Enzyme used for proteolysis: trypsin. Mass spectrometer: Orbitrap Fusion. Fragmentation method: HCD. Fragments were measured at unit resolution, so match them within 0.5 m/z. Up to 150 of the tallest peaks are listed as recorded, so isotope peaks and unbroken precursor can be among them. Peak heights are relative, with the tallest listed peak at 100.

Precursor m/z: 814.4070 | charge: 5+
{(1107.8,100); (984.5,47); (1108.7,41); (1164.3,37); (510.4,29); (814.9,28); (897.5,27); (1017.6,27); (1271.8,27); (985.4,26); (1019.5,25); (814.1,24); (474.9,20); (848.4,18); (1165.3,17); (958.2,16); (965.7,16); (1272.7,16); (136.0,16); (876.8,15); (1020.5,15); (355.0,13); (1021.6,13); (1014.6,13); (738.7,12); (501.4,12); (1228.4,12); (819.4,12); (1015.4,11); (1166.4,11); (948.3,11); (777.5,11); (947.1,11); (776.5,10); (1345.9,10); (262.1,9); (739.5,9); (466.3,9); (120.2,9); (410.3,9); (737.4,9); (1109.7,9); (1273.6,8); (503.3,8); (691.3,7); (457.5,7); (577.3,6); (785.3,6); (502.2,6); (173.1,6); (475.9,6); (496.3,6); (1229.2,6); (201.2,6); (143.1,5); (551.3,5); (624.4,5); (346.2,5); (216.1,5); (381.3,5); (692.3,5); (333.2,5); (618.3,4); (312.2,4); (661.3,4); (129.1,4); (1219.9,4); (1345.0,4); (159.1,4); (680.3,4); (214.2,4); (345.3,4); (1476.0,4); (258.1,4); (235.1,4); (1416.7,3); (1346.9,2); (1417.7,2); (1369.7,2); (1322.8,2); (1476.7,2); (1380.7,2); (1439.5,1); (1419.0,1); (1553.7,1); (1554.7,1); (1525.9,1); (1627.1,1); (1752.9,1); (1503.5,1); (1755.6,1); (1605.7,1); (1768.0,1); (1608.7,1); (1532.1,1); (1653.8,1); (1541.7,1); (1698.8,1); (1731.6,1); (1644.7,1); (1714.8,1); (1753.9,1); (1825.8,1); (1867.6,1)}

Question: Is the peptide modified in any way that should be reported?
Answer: No reportable modification.

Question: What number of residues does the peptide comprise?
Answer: 34 residues.

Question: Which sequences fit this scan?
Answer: YRQENQEAVGGFFSQIGELYVVHHLWAYKDLQSR (prob. 99%)

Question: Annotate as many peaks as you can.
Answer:
- y(18)^2, 1107.8
- y(25)^3, 984.5
- y(19)^2, 1164.3
- b(8)^2, 510.4
- y(22)^3, 897.5
- y(26)^3, 1017.6
- y(21)^2, 1271.8
- b(8), 1019.5
- b(7)^2, 474.9
- y(21)^3, 848.4
- y(15)^2, 958.2
- Imm-Y, 136.0
- y(14)^2, 876.8
- b(8) isotope, 1020.5
- y(16)^2, 1014.6
- y(18)^3, 738.7
- y(20)^2, 1228.4
- b(6), 819.4
- b(7), 948.3
- y(12)^2, 777.5
- y(19)^3, 776.5
- y(2), 262.1
- Imm-F, 120.2
- b(6)^2, 410.3
- y(4), 503.3
- b(5), 691.3
- b(4), 577.3
- b(5)^2, 346.2
- y(5), 618.3
- Imm-W, 159.1
- y(25)^2, 1476.0
- y(11), 1416.7
- y(11) isotope, 1417.7

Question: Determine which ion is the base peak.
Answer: m/z 1107.8 represents y(18)^2, namely the last 18 residues (GELYVVHHLWAYKDLQSR), charge 2+.

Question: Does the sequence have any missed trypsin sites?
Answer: missed=2; after R2 and K29.

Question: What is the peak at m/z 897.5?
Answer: Identity of m/z 897.5: y(22)^3 - the last 22 residues (FSQIGELYVVHHLWAYKDLQSR), charge 3+.